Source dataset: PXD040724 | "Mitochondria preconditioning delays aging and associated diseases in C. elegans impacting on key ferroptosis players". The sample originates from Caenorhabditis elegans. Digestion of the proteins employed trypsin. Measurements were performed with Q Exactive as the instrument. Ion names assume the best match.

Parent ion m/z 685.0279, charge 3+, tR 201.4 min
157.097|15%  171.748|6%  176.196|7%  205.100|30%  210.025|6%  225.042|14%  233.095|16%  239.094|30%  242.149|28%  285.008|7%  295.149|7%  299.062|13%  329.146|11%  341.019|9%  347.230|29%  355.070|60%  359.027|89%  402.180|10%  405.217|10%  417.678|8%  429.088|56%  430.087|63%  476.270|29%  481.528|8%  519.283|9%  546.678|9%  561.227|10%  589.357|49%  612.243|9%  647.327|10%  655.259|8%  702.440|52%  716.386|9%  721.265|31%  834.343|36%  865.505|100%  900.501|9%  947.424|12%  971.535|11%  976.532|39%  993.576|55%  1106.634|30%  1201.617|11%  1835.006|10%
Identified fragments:
m/z 205.100: a2
m/z 233.095: b2
m/z 242.149: internal IQ
m/z 329.146: internal AEQ
m/z 347.230: y3
m/z 402.180: internal QC(cam)I
m/z 405.217: internal IQY
m/z 476.270: y4
m/z 519.283: internal YLLE
m/z 561.227: b5
m/z 589.357: y5
m/z 702.440: y6
m/z 721.265: b6
m/z 834.343: b7
m/z 865.505: y7
m/z 947.424: b8
m/z 976.532: y16²⁺
m/z 993.576: y8
m/z 1106.634: y9
Candidate: TMAEQC(cam)IIIQYLLELSK
Probability: 99%
Modified residues: carbamidomethylation on C6 | Formula: C91H153N21O28S2 | Calculated mass: 2052.0635 Da | Protein: Probable Hsp90 co-chaperone cdc37 (cdc-37, O02108) | Residues: 207-223 | Taxon: Caenorhabditis elegans | Neutral mass: 2052.062 Da | Stretches of unproven order: A3-Q5, L15-K17